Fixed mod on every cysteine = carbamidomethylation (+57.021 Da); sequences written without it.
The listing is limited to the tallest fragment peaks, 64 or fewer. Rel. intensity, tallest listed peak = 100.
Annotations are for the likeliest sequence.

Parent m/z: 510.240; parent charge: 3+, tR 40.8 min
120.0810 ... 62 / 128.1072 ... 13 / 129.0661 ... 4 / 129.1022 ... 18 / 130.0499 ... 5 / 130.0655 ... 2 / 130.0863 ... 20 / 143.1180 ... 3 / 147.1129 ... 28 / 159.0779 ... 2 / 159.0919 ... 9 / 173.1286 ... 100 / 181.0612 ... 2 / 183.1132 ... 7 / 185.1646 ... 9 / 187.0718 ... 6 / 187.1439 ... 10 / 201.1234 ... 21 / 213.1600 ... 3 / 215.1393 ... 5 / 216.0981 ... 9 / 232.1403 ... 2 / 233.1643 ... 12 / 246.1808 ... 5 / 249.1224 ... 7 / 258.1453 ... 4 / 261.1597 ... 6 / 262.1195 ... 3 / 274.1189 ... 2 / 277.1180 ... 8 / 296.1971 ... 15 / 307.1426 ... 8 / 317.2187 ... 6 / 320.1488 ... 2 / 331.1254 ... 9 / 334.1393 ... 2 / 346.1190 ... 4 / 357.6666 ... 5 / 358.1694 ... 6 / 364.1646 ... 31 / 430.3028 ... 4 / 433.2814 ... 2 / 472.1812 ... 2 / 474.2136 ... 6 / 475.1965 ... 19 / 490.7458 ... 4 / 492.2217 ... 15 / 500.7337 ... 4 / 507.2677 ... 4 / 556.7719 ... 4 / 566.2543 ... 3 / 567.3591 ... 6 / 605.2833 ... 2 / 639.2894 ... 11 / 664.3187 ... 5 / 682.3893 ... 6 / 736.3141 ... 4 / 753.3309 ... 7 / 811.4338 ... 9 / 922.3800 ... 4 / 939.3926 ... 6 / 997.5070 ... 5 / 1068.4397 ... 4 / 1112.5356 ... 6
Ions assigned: y1 +K = 147.1129, y2 +C = 307.1426, y3 +G = 364.1646, y4 +Q = 492.2217, y5 +F = 639.2894, y5^2 = 320.1488, y6 +N = 753.3309, y8 +GE = 939.3926, y9 +E = 1068.4397, b2 +VT = 201.1234, y1-H2O = 129.1022, y1-NH3 = 130.0863, y4-H2O = 474.2136, y4-NH3 = 475.1965, y6-NH3 = 736.3141, y8-NH3 = 922.3800, b2-H2O = 183.1132, b3-H2O = 296.1971, a2 = 173.1286, int. EG-CO = 159.0779, int. EG = 187.0718, int. TL-CO = 187.1439, int. TL = 215.1393, int. LF-CO = 233.1643, int. FE-CO = 249.1224, int. LF = 261.1597, int. NF = 262.1195, int. FE = 277.1180, int. FEG = 334.1393, int. QGC = 346.1190, immonium F = 120.0810
Proposed sequence: VTLFEGENFQGCK - almost certain
Monoisotopic mass: 1527.7028 Da; Share of listed intensity explained: 73%; Bonds covered: 9 of 12; Protein: Beta-crystallin A2 (CRYBA2, P26444); Neutral mass: 1527.698 Da
Another precursor seems to contribute: SLTNDWEDHLAVK (3+), giving y2 = 246.1808, y3 = 317.2187, y4 = 430.3028, y5 = 567.3591, y6 = 682.3893, y7 = 811.4338, y8 = 997.5070, y9 = 1112.5356

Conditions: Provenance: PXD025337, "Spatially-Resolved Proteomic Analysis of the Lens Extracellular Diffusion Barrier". In terms of species, the sample is from Bos taurus. The sample: material: lens cortex (laser capture microdissected). Proteins were proteolysed with trypsin. Spectra were recorded on Q Exactive Plus using HCD fragmentation.